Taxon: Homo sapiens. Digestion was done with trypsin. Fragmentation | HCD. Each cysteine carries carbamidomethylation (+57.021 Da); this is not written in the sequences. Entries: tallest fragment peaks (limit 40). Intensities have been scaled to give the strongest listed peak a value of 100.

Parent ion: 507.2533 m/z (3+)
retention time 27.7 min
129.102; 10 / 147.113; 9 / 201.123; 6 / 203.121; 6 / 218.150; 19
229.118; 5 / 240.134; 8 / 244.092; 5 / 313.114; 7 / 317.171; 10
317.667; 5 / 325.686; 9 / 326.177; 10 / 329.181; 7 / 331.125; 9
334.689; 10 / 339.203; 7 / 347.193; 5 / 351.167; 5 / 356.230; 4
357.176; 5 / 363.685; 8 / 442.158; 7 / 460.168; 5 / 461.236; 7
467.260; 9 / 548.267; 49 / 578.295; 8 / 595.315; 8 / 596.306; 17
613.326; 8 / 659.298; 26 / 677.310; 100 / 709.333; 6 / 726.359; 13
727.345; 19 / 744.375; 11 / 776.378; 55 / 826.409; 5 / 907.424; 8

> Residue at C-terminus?
K, lysine.

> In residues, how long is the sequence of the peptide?
Number of residues: 13.

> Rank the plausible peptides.
QKVQEMVESNEAK (0.99)

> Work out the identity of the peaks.
147.113: y1, 218.150: y2, 347.193: y3, 461.236: y4, 548.267: y5, 677.310: y6, 776.378: y7, 907.424: y8, 356.230: b3, 613.326: b5, 744.375: b6, 129.102: y1-H2O, 201.123: y2-NH3, 329.181: y3-H2O, 659.298: y6-H2O, 240.134: b2-NH3, 339.203: b3-NH3, 467.260: b4-NH3, 595.315: b5-H2O, 596.306: b5-NH3, 726.359: b6-H2O, 727.345: b6-NH3, 363.685: b6-H2O 2+, 826.409: b7-NH3, 229.118: VE internal, 244.092: NE internal, 313.114: ESN-H2O internal, 331.125: ESN internal, 357.176: VQE internal, 460.168: ESNE internal